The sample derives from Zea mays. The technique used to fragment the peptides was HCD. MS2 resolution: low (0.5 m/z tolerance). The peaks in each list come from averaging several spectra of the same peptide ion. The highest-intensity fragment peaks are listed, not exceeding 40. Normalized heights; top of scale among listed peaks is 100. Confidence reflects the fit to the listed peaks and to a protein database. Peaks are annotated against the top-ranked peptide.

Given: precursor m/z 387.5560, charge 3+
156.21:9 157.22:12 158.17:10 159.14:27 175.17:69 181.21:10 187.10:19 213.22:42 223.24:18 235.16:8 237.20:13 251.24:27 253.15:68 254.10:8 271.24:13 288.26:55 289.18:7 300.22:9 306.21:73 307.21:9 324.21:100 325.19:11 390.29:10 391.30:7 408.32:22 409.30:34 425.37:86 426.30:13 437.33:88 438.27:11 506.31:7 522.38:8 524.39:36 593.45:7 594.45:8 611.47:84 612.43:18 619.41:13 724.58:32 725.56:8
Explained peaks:
y1 +R 175.17
y2 +L 288.26
y3 +H 425.37
y3++ 213.22
y4 +V 524.39
y5 +S 611.47
y6 +L 724.58
b2 +HD 253.15
b3 +A 324.21
y1-H2O 157.22
y2-NH3 271.24
y3-NH3 408.32
y4-H2O 506.31
y5-H2O 593.45
y5-NH3 594.45
b2-H2O 235.16
b6-H2O 619.41
y5++ or b3-H2O 306.21
b4 or b8++ 437.33
y3 isotope 426.30
y5 isotope 612.43
y6 isotope 725.56
Leading candidate: HDALLSVHLR
Match confidence: 99%
Elemental formula: C51H85N17O14
Calculated monoisotopic mass: 1159.6462 Da
Share of listed intensity explained: 78%
Backbone bonds with an ion: 8 of 9
Residues whose order the peaks leave open: H1-D2